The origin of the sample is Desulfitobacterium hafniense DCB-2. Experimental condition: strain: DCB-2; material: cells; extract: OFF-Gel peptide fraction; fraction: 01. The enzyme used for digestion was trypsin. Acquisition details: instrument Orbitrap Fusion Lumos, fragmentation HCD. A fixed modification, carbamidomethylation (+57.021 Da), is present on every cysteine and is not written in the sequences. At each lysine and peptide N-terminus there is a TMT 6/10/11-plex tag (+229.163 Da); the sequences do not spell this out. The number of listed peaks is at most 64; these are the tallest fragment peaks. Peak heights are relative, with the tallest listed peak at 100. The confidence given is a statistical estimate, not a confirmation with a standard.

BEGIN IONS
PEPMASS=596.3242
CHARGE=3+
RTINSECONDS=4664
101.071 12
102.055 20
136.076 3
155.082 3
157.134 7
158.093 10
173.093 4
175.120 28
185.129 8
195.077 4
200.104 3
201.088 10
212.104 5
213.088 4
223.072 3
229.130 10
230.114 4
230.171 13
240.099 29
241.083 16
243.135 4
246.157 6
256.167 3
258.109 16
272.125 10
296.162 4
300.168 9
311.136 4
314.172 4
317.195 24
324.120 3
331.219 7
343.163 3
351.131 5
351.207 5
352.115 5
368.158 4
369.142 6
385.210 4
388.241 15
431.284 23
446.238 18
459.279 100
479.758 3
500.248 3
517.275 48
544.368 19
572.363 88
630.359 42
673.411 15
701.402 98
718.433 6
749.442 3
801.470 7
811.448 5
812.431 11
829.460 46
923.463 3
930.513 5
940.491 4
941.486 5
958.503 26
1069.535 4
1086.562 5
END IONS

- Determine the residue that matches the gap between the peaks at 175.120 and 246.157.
  The distance between the peaks is 71.037, which fits the residue mass of alanine (A), 71.037.

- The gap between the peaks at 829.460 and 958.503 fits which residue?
  The separation is 129.043, consistent with glutamate (E) at residue mass 129.043.

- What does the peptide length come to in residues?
  Number of residues: 15.

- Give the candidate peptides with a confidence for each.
  TGALEQEQALAEAAR (firm, 99%)

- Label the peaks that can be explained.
  b3+	459.279
b5+	701.402
b4+	572.363
y5+	517.275
b6+	829.460
y6+	630.359
internal-EQ-H2O	240.099
y1+	175.120
b7+	958.503
y3+	317.195
a3+	431.284
E immonium	102.055
a4+	544.368
y4+	446.238
internal-EQ	258.109
b2+	388.241
a5+	673.411
whole tag	230.171
Q immonium	101.071
b6-NH3+	812.431
internal-AE	201.088
y2-NH3+	229.130
y1-NH3+	158.093
internal-AEA	272.125
y3-NH3+	300.168
internal-AL	185.129
b1+	331.219
internal-AL-CO	157.134
a6+	801.470
y2+	246.157
a7+	930.513
b6-H2O+	811.448
b8+	1086.562
b7-NH3+	941.486
internal-ALE	314.172
internal-ALAE	385.210
internal-EQ-CO	230.114
b7-H2O+	940.491
b8-NH3+	1069.535
internal-ALE-H2O	296.162
internal-AE-CO	173.093
internal-LE	243.135
internal-AEAA	343.163
y9++	479.758
internal-QA	200.104
internal-ALA	256.167
y5-NH3+	500.248

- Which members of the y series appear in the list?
  y1, y2, y3, y4, y5, y6 and y9.